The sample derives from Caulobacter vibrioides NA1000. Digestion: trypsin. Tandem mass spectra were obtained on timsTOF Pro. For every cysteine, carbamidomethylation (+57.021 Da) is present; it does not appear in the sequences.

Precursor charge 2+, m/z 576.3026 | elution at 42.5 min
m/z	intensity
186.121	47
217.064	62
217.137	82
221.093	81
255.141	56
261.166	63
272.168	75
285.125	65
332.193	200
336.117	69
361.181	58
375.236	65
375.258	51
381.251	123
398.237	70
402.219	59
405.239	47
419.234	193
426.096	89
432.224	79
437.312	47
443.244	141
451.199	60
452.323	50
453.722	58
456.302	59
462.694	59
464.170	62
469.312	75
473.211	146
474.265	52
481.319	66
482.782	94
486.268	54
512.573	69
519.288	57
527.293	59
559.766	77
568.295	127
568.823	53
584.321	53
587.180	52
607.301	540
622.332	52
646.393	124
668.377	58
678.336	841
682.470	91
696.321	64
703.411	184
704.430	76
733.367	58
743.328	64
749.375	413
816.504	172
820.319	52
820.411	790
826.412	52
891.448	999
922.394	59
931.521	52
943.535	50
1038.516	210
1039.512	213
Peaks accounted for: 891.448 [y(9)] | 678.336 [y(6)] | 820.411 [y(8)] | 607.301 [y(5)] | 749.375 [y(7)] | 1039.512 [y(10) isotope] | 1038.516 [y(10)] | 332.193 [b(3)] | 419.234 [y(3)] | 272.168 [y(2)] | 527.293 [b(6)-H2O] | 733.367 [b(8)] | 255.141 [y(2)-NH3] | 584.321 [b(7)-H2O] | 474.265 [b(5)]
Rank 1: LFAAAAGMFPR - firm, 99%
Mods: none | Theoretical neutral mass: 1150.5957 Da | Cleavages seen: 8 of 10 | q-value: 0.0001 | Protein: Acyl-acyl carrier protein synthetase (CCNA_01807, A0A0H3C7G6) | Protein positions: 155-165 | Species: Caulobacter vibrioides | Order not shown by the fragments: G7-M8, P10-R11